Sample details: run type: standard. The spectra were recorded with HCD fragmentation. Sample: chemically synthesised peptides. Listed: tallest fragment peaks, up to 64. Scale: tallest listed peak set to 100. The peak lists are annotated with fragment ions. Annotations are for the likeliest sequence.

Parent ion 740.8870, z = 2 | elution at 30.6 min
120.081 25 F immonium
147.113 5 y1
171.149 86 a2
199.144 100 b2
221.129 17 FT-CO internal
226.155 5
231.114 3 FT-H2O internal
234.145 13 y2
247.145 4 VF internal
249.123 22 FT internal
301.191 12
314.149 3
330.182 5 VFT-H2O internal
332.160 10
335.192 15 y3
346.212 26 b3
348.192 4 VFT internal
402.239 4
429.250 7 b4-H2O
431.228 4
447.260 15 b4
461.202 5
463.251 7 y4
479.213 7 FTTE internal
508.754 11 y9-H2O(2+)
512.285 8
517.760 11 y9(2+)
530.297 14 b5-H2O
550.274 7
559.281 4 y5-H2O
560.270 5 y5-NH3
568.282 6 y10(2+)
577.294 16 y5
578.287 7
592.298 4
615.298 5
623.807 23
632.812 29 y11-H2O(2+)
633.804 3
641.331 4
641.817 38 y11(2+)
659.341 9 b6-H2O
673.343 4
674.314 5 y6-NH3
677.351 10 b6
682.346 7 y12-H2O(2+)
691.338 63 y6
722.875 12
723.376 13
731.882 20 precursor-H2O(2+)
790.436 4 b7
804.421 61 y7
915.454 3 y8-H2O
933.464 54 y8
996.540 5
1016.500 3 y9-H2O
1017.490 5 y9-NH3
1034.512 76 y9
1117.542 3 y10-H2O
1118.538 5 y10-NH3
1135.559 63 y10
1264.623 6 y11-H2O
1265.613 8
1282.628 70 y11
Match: VVFTTEINNQTSK - confident
Modified residues: none | Theoretical neutral mass: 1479.7569 Da | Mass error: +1.7 ppm | Intensity explained: 87% | Bond coverage: 11 of 12 | Order taken from the database: none